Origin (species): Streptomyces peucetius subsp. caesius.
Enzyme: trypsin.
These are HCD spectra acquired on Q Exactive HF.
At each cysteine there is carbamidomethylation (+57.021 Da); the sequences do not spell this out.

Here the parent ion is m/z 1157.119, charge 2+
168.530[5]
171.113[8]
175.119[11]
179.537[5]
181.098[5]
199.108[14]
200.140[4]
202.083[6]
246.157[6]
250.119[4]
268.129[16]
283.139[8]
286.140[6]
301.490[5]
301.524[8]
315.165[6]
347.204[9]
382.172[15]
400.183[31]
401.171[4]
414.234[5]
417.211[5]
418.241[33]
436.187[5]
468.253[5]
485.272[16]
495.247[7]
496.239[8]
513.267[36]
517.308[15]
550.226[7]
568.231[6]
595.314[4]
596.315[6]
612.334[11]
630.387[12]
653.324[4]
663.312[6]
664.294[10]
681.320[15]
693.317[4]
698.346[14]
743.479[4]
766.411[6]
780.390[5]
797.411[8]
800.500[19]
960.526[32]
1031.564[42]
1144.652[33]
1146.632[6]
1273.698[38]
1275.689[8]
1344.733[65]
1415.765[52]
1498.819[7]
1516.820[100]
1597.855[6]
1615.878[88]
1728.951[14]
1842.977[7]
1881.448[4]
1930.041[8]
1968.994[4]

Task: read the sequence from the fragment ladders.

The precursor, m/z 1157.119 with charge state 2+, has neutral mass 2312.223 Da.

In the y series, reading runs from the C-terminus and begins at water plus a proton (19.018):
y1 175.119: +156.101 = R
y2 246.157: +71.038 = A
y3 347.204: +101.047 = T
y4 418.241: +71.037 = A
y5 517.308: +99.067 = V
y6 630.387: +113.079 = L/I
y7 743.479: +113.092 = L/I
y8 800.500: +57.021 = G
y9 960.526: +160.026 = C(+57.02)
y10 1031.564: +71.038 = A
y11 1144.652: +113.088 = L/I
y12 1273.698: +129.046 = E
y13 1344.733: +71.035 = A
y14 1415.765: +71.032 = A
y15 1516.820: +101.055 = T
y16 1615.878: +99.058 = V
y17 1728.951: +113.073 = L/I
y19 1930.041: +201.090 = possibly N + S
MH+ exceeds the last y ion by 383.19, corresponding to an unassigned stretch

b ladder, starting at 1.007 for a proton, read from the N-terminus:
b? 283.139: +282.132 = an unassigned stretch
b? 698.346: +415.207 = an unassigned stretch
b? 797.411: +99.065 = V

Given the precursor mass, the b ion at 283.139 and the y ion at 1930.041 break bonds that are 101.06 apart: T

These steps get as far as [gap 282.132]T[gap 201.090]LVTAAELACGLLVATAR, leaving the gaps open. L is written for L/I.

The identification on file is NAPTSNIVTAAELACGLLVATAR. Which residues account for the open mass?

NAP accounts for the 282.132 gap (calc. 282.133).
SN accounts for the 201.090 gap (calc. 201.075).
Its calculated mass is 2312.216 Da, and the precursor gives 2312.223.

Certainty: 99%
Identified fragments:
m/z 1516.82: y15
m/z 1615.88: y16
m/z 1344.73: y13
m/z 1415.77: y14
m/z 1031.56: y10
m/z 1273.70: y12
m/z 513.27: PTSNI internal
m/z 1144.65: y11
m/z 418.24: y4
m/z 960.53: y9
m/z 400.18: PTSN internal
m/z 800.50: y8
m/z 268.13: PTS-H2O internal
m/z 681.32: b7-NH3
m/z 517.31: y5
m/z 698.35: b7
m/z 1728.95: y17
m/z 199.11: PT internal
m/z 630.39: y6
m/z 175.12: y1
m/z 612.33: PTSNIV internal
m/z 347.20: y3
m/z 1930.04: y19
m/z 171.11: GL internal
m/z 283.14: b3
m/z 797.41: b8
m/z 1498.82: y15-H2O
m/z 246.16: y2
m/z 568.23: b6-NH3
m/z 202.08: SN internal
m/z 315.17: SNI internal
m/z 1597.86: y16-H2O
m/z 286.14: PTS internal
m/z 181.10: PT-H2O internal
m/z 780.39: b8-NH3
m/z 414.23: SNIV internal
m/z 743.48: y7